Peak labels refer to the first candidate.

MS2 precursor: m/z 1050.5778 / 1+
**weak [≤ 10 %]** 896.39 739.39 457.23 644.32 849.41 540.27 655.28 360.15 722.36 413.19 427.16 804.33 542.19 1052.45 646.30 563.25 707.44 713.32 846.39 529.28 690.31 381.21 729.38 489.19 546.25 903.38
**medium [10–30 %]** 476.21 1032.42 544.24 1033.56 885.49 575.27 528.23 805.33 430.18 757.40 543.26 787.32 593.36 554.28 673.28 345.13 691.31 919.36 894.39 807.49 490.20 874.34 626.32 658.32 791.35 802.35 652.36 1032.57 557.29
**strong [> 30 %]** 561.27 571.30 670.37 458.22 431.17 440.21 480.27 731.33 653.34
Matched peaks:
- b3, 345.13
- y3, 381.21
- b4-H2O, 440.21
- b4, 458.22
- y4, 480.27
- b5-NH3, 554.28
- b5, 571.30
- y5, 593.36
- b6-H2O, 652.36
- b6-NH3, 653.34
- b6, 670.37
- b7-H2O, 739.39
- b7, 757.40
- y7, 807.49
- b8, 885.49
- precursor-H2O, 1032.57
Interpretation: NETLIVSKF
Confidence: 99%
Intensity explained: 38%; Backbone bonds with an ion: 7 of 8; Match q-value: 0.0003; Precursor neutral mass: 1049.571 Da
Likely co-fragmented peptide: MVEEPSMNL, charge 1, m/z 1049.46; its peaks: b3 360.15, b4 489.19, y5 561.27, b6 673.28, y6 690.31

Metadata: The biological source of the sample is Homo sapiens. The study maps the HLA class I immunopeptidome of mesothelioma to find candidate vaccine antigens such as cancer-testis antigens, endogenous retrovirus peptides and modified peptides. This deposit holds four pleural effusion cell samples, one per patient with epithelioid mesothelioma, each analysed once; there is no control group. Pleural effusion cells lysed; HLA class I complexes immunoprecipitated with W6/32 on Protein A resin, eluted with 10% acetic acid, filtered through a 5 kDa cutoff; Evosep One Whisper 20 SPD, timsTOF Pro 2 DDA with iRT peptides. Experimental condition: material: pleural effusion cells; clinical group: epithelioid malignant pleural mesothelioma; extract: HLA class I peptides (W6/32 immunoprecipitation). The analysis was done without digesting the sample with a protease. Recorded on Bruker Daltonics timsTOF series.